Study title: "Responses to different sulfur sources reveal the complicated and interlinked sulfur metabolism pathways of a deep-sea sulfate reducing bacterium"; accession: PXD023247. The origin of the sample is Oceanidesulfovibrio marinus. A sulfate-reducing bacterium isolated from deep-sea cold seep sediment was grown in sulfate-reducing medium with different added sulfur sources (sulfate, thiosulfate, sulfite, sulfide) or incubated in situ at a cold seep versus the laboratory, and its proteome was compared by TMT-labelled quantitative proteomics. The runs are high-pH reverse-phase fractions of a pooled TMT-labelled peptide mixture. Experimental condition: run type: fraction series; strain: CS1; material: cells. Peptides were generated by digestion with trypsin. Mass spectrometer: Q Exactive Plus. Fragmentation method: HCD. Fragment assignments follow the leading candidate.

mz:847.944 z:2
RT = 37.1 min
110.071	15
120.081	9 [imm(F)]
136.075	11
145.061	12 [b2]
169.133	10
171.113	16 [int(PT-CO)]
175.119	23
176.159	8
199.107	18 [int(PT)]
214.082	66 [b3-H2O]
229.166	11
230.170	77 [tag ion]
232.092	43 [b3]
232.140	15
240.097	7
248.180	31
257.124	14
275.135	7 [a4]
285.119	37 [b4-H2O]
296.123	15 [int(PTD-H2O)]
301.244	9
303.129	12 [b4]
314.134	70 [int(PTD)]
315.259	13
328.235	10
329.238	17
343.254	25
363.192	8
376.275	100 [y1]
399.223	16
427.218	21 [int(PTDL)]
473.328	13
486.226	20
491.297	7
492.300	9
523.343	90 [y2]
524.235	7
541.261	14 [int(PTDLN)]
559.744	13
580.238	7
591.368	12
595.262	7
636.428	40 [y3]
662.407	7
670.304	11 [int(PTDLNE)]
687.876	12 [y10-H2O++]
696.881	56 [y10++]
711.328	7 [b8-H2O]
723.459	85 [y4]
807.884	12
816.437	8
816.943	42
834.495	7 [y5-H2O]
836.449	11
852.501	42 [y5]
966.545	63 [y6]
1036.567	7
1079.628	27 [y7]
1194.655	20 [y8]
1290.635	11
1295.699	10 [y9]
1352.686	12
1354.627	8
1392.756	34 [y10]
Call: SGSAPTDLNESLFK[+229.1629]
Reliability: 0.99
Modifications: a TMT 6/10/11-plex tag on K14
Calculated mass: 1693.8726 Da
Intensity explained: 69%
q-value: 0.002
From protein: DNA-directed RNA polymerase subunit alpha (rpoA, A0A6P1ZEJ3)
Residues: 252-265
Species: Oceanidesulfovibrio marinus